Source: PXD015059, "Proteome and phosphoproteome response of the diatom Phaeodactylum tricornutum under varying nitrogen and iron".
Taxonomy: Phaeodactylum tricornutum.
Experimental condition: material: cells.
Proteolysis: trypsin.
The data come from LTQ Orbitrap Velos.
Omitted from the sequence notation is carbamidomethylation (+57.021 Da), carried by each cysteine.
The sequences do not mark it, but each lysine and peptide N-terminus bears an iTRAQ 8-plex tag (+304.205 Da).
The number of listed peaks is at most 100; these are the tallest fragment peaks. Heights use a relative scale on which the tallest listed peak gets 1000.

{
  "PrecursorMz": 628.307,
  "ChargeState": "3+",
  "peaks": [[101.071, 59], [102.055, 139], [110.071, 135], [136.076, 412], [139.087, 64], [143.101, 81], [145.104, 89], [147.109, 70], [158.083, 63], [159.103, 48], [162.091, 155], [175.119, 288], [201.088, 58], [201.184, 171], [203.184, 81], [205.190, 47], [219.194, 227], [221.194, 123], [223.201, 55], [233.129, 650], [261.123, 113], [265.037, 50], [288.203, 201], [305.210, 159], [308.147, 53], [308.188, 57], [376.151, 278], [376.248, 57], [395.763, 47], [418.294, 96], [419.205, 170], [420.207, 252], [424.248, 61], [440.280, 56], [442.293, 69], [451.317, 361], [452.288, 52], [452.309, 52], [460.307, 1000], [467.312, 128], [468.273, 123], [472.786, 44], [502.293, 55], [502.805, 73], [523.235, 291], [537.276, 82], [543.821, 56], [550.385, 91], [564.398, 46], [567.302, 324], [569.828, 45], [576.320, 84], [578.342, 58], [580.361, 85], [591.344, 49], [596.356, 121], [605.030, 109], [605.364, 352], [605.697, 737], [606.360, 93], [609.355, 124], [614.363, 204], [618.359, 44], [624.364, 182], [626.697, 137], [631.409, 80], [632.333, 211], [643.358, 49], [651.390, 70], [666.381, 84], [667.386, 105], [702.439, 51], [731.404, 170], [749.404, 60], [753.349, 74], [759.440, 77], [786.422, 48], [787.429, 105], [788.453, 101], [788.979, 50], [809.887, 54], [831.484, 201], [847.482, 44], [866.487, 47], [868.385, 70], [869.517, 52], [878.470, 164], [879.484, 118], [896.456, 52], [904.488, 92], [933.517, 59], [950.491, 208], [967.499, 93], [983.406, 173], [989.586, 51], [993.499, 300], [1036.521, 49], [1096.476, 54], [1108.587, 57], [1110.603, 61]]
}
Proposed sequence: YVGYLDDSESFQR (90%)
Modified residues: only the fixed ones
Molecular formula: C77[13C]7H123N20[15N]O28
Calculated mass: 1881.9052 Da
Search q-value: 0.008
From protein: Endo-1,3-beta-glucosidase (PHATRDRAFT_54681, B7G259)
Identified fragments:
ion	m/z
imm Y	136.076
y1	175.119
b3	624.364
y8	983.406
tag ion	305.210
imm E	102.055
b1	468.273
b4	787.429
b3-H2O	606.360
y4	537.276
y6	753.349
y7	868.385
imm Q	101.071
a1	440.280
y9	1096.476